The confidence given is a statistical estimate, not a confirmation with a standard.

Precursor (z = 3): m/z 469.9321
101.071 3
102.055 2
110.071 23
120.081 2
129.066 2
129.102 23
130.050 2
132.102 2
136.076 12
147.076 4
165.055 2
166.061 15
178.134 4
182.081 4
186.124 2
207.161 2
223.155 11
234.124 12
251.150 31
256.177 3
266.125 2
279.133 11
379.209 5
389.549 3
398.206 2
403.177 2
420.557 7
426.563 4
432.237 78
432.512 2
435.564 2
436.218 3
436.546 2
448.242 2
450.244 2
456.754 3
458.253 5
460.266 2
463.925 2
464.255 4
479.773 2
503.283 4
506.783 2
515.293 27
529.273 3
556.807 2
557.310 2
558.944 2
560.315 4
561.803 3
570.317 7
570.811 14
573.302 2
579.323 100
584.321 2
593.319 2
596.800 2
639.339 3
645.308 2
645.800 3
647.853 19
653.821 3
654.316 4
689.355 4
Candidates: {"LHQALREGTRVQ": "99%"}
Calculated monoisotopic mass: 1406.7742 Da
Backbone bonds with an ion: 7 of 11
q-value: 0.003
Protein match: C-terminal-binding protein 1 (CTBP1, Q13363)
Residues: 146-157
Protein's organism: Homo sapiens
Specificity: one end was not made by the enzyme
Order not shown by the fragments: L5-R6, G8-V11
Annotated peaks: imm(Q) 101.07; imm(E) 102.06; imm(H) 110.07; y1-H2O 129.07; y1-NH3 130.05; y1 147.08; a2 223.16; b2 251.15; internal-RV 256.18; internal-HQ 266.13; b3 379.21; b4-H2O 432.24; b4 450.24; parent-H2O^3+ 463.93; parent-NH3^3+ 464.26; y8^2+ 479.77; y9-NH3^2+ 506.78; y9^2+ 515.29; y5 560.32; y10-H2O^2+ 570.32; y10-NH3^2+ 570.81; y10^2+ 579.32; y11-NH3^2+ 639.34; y11^2+ 647.85; y6 689.36

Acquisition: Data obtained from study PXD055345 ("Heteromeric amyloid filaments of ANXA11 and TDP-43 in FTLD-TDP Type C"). The sample material stems from Homo sapiens. Protease: chymotrypsin. Note that the data were acquired on Q Exactive Plus with HCD fragmentation.